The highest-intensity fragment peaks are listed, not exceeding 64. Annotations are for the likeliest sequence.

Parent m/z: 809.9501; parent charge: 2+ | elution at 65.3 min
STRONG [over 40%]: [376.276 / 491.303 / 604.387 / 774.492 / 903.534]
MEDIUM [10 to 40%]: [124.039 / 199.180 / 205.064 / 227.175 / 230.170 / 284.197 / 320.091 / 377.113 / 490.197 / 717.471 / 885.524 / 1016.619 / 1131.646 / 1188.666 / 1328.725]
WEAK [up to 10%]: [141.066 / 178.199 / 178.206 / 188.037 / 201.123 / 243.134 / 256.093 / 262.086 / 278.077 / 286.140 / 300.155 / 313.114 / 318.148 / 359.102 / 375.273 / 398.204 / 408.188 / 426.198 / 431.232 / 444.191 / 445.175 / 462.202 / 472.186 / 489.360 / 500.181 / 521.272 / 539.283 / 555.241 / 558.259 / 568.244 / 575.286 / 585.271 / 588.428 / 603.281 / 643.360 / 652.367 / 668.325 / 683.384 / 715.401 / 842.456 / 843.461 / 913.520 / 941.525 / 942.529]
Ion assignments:
a2 199.180
internal GM(ox) 205.064
b2 227.175
tag ion 230.170
internal IE 243.134
internal GM(ox)G 262.086
b3 284.197
internal GDI 286.140
internal IEG 300.155
internal LGM(ox) 318.148
internal M(ox)GD 320.091
y1 376.276
internal GM(ox)GD 377.113
b4 431.232
y2 491.303
b6-CH4SO 539.283
a6 575.286
b6-H2O 585.271
b6 603.281
y3 604.387
b7-CH4SO 652.367
y4 717.471
y5 774.492
y6-H2O 885.524
y6 903.534
y7 1016.619
y8 1131.646
y9 1188.666
y11-CH4SO 1328.725
Interpretation: LLGM(ox)GDIEGLIDK(tmt) (99%)
Modifications: oxidation on M4 and a TMT 6/10/11-plex tag on K13
Elemental formula: C68[13C]4H124N15[15N]O23S
Monoisotopic mass: 1617.8850 Da
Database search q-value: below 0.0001

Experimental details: organism=Mus musculus. Sample details: run type: fraction series; material: liver; genotype: Hlcs floxed; time: 24 h fasted; tmt mix: eGFP-injected control and iCre-injected Hlcs liver knockout; fraction: 14. The peptides come from proteins digested with trypsin. Instrument: Orbitrap Fusion Lumos, HCD.